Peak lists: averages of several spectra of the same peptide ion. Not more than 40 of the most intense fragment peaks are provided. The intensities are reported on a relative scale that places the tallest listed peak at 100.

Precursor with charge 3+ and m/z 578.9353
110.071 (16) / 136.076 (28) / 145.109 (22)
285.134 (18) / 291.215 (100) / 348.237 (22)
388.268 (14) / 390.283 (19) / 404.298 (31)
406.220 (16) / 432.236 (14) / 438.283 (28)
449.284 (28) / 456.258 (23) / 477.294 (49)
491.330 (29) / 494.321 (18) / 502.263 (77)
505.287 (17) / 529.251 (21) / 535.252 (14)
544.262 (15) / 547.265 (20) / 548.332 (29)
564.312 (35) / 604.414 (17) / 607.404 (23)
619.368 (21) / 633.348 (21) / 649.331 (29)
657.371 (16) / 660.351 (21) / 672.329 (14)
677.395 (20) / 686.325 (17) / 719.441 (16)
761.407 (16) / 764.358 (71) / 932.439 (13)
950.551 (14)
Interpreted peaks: [(110.071, "immonium H"), (145.109, "cleaved tag"), (502.263, "b3"), (535.252, "b8-H2O^2"), (544.262, "b8^2"), (649.331, "b4"), (686.325, "b10^2"), (764.358, "b5")]
Best match: [iTRAQ4plex]-EIDFDVSHFHVDM
Conf.: 90%
Runners-up: none
PTMs: an iTRAQ 4-plex tag on the N-terminus; Calculated monoisotopic mass: 1733.7841 Da; Intensity explained: 25%; Backbone bonds with an ion: 5 of 12; Order not fixed by the main ion series: E1-D3, V6-H8, F9-H10, V11-M13

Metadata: Species: Plasmodium falciparum. Fragmentation | HCD.